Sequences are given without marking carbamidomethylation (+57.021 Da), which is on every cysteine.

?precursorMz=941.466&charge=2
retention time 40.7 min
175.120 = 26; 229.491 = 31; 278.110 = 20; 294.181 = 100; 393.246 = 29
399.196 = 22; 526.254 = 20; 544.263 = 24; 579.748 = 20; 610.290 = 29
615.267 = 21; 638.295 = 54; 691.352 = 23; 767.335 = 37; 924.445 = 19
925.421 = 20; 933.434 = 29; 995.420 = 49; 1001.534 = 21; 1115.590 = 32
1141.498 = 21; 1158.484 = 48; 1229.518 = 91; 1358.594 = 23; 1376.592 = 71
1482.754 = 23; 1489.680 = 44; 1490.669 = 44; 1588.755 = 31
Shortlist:
- (-17.03)-QEFIHENNYAFLVFK | very high, 99%
Modified residues: cyclisation to pyroglutamate on the N-terminus; Molecular formula: C91H124N20O24; Matched intensity: 68%; Bonds covered: 10 of 14; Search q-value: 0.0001; Precursor neutral mass: 1880.917 Da
Annotation:
175.120 = 26 <unknown>; 229.491 = 31 <unknown>; 278.110 = 20 <unknown>; 294.181 = 100 <y2>; 393.246 = 29 <y3>
399.196 = 22 <unknown>; 526.254 = 20 <unknown>; 544.263 = 24 <unknown>; 579.748 = 20 <b9++>; 610.290 = 29 <unknown>
615.267 = 21 <b10++>; 638.295 = 54 <b5>; 691.352 = 23 <y11++>; 767.335 = 37 <b6>; 924.445 = 19 <unknown>
925.421 = 20 <unknown>; 933.434 = 29 <unknown>; 995.420 = 49 <b8>; 1001.534 = 21 <y8>; 1115.590 = 32 <y9>
1141.498 = 21 <unknown>; 1158.484 = 48 <b9>; 1229.518 = 91 <b10>; 1358.594 = 23 <b11-H2O>; 1376.592 = 71 <b11>
1482.754 = 23 <unknown>; 1489.680 = 44 <b12>; 1490.669 = 44 <unknown>; 1588.755 = 31 <b13>

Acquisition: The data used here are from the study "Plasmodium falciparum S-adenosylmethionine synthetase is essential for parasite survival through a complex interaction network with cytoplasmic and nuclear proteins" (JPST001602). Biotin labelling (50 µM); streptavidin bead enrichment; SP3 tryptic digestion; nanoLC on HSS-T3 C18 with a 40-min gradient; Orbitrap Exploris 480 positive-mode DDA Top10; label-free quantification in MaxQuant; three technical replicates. Sample conditions: organism: Plasmodium falciparum; strain: NF54; extract: streptavidin pull-down of biotinylated proteins; method: nanoLC-MS/MS Orbitrap Exploris 480 DDA positive mode. Digestion of the proteins employed trypsin. Fragmentation technique: HCD.